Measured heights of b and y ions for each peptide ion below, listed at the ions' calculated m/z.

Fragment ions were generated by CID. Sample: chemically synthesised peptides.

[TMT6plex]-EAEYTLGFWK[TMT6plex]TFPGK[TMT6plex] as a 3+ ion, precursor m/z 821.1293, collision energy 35
359.213  15 <b1+>
376.276  24 <y1+>
430.250  11 <b2+>
433.297  8 <y2+>
530.350  100 <y3+>
559.292  30 <b3+>
568.366  12 <y6++>
661.405  25 <y7++>
677.418  33 <y4+>
722.356  18 <b4+>
734.939  18 <y8++>
763.450  39 <y9++>
778.466  55 <y5+>
823.404  8 <b5+>
842.461  55 <b10++>
870.516  33 <y11++>
892.985  36 <b11++>
936.488  16 <b6+>
952.048  58 <y12++>
966.519  69 <b12++>
993.509  20 <b7+>
1015.045  1 <b13++>
1016.569  15 <y13++>
1043.556  9 <b14++>
1052.088  36 <y14++>
1135.724  11 <y6+>
1140.578  17 <b8+>
1321.803  4 <y7+>
1326.657  7 <b9+>
1468.872  1 <y8+>
1525.893  3 <y9+>
1932.031  1 <b12+>

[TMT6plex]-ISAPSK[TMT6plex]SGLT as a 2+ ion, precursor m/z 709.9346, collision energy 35
343.254  17 <b1+>
430.286  20 <b2+>
459.777  1 <y7++>
501.323  20 <b3+>
521.837  9 <b6++>
565.353  13 <b7++>
593.863  24 <b8++>
598.376  1 <b4+>
650.405  100 <b9++>
685.408  3 <b5+>
734.461  10 <y5+>
821.493  3 <y6+>
918.546  45 <y7+>
989.583  11 <y8+>
1076.615  37 <y9+>

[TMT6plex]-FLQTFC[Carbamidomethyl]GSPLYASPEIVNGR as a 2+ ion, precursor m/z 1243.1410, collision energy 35
377.239  15 <b1+>
445.252  6 <y4+>
490.323  18 <b2+>
553.285  1 <y10++>
558.336  15 <y5+>
609.828  1 <y11++>
618.381  34 <b3+>
658.354  2 <y12++>
687.378  4 <y6+>
701.870  9 <y13++>
719.429  31 <b4+>
784.431  51 <y7+>
866.497  33 <b5+>
871.463  52 <y8+>
883.930  2 <y16++>
934.454  2 <y17++>
942.500  42 <y9+>
998.483  13 <y18++>
1026.528  35 <b6+>
1083.549  21 <b7+>
1105.564  38 <y10+>
1170.582  92 <b8+>
1218.648  18 <y11+>
1267.634  5 <b9+>
1315.700  100 <y12+>
1380.718  24 <b10+>
1402.733  20 <y13+>
1459.754  41 <y14+>
1543.782  38 <b11+>
1614.819  38 <b12+>
1619.785  35 <y15+>
1701.851  29 <b13+>
1766.853  27 <y16+>
1867.901  32 <y17+>
1927.946  7 <b15+>
1995.959  14 <y18+>

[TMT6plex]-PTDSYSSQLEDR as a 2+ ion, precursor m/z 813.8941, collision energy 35
290.146  9 <y2+>
419.188  1 <y3+>
428.271  5 <b2+>
499.233  3 <y8++>
532.273  3 <y4+>
542.749  5 <y9++>
543.298  85 <b3+>
630.330  8 <b4+>
660.331  2 <y5+>
747.363  5 <y6+>
793.393  11 <b5+>
834.395  6 <y7+>
880.425  9 <b6+>
967.457  5 <b7+>
997.458  7 <y8+>
1084.491  100 <y9+>
1095.516  12 <b8+>
1199.517  5 <y10+>
1208.600  9 <b9+>
1300.565  4 <y11+>
1337.642  19 <b10+>
1452.669  33 <b11+>

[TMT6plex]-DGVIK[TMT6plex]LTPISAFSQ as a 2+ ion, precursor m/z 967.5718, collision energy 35
345.197  61 <b1+>
381.177  2 <y3+>
402.219  3 <b2+>
452.214  2 <y4+>
501.287  8 <b3+>
539.246  3 <y5+>
593.384  45 <b7++>
614.371  9 <b4+>
641.910  8 <b8++>
698.452  56 <b9++>
741.968  38 <b10++>
749.383  24 <y7+>
777.487  92 <b11++>
851.021  85 <b12++>
894.537  44 <b13++>
971.629  16 <b5+>
1084.713  32 <b6+>
1185.761  51 <b7+>
1320.772  14 <y10+>
1395.898  15 <b9+>
1433.857  6 <y11+>
1482.930  3 <b10+>
1532.925  1 <y12+>
1553.967  5 <b11+>
1589.946  100 <y13+>
1701.035  2 <b12+>